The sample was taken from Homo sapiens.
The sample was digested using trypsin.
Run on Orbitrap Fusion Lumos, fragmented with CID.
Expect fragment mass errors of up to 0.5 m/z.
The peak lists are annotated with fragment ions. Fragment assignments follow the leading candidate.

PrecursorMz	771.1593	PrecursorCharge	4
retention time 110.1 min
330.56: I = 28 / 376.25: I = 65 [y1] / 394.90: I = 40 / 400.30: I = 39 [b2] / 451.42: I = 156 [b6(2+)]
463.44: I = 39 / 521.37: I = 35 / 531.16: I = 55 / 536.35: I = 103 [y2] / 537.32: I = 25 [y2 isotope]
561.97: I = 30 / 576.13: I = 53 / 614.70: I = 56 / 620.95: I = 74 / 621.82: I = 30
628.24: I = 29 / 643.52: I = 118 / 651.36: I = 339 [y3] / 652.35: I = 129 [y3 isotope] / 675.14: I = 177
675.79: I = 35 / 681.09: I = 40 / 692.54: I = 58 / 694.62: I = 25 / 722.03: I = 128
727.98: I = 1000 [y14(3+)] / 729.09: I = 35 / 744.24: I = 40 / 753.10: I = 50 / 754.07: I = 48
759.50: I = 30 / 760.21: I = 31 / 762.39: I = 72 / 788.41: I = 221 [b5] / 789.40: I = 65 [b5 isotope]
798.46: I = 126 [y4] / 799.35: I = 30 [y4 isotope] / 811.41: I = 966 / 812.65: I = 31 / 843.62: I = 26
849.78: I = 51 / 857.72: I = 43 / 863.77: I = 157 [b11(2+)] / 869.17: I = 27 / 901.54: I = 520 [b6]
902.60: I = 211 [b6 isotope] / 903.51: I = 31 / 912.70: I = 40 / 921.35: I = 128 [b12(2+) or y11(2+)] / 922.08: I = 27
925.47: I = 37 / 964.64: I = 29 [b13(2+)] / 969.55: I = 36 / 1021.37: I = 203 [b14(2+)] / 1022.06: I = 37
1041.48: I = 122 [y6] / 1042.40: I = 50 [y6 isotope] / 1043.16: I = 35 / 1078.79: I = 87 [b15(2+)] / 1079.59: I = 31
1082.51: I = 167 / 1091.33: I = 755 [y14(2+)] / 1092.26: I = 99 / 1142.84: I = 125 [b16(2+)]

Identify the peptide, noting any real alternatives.
[TMT6plex]-AVMEQIPEIQK[TMT6plex]DSLDQFDC[Carbamidomethyl]K[TMT6plex] (prob. 99%)

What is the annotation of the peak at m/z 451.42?
Identity of m/z 451.42: b6(2+) - the first 6 residues (AVMEQI), charge 2+.